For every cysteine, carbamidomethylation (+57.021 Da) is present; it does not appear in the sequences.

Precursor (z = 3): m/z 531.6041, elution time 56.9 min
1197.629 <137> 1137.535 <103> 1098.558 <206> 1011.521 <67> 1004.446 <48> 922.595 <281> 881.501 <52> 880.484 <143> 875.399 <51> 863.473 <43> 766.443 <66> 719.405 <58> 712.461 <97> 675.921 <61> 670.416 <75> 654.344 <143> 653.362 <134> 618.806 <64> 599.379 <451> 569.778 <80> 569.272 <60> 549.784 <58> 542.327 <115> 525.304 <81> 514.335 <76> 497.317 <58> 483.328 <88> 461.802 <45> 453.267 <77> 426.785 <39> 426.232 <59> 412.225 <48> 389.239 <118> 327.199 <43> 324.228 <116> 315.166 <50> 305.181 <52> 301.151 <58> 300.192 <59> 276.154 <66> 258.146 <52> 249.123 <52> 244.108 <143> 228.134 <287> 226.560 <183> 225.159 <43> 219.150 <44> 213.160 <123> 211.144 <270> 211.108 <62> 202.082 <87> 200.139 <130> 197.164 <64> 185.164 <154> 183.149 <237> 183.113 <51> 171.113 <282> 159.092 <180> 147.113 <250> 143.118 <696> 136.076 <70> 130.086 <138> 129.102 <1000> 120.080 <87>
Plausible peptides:
1. LGWVSDDTPKEFAK (0.90)
Elemental formula: C73H109N17O23; Share of listed intensity explained: 38%; Bond coverage: 6 of 13; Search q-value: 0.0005; Source protein: Beta-glucosidase/6-phospho-beta-glucosidase/beta-galactosidase (Ferpe_1843, H9UEF1); Residues: 160-173; Neutral mass: 1591.790 Da; Residues whose order the peaks leave open: L1-G2, S5-T8, P9-E11, F12-A13
Marked peaks: imm. F 120.080 | y1-H2O 129.102 | y1-NH3 130.086 | a2 143.118 | y1 147.113 | imm. W 159.092 | b2 171.113 | y3++ 183.113 | y2-H2O 200.139 | int(TPK) 327.199 | y10++ 569.272 | y10++ isotope 569.778 | y11++ 618.806 | y6 719.405 | y10 1137.535
Apparently also in the isolation window: GIVQVSMNLTNYKK (3+, m/z 532.29): y5 653.362 | y6 766.443 | y7 880.484 | y8 1011.521 | y9 1098.558 | y10 1197.629

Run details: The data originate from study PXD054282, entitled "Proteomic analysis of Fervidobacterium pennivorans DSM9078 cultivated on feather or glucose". Sample: Fervidobacterium pennivorans DSM 9078. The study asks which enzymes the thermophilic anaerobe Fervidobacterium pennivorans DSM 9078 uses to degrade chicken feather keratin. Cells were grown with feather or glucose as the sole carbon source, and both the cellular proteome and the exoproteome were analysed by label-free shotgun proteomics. Experimental condition: strain: DSM 9078; genome: CP003260. Proteins were subjected to digestion with trypsin. Instrument = Orbitrap Exploris 480.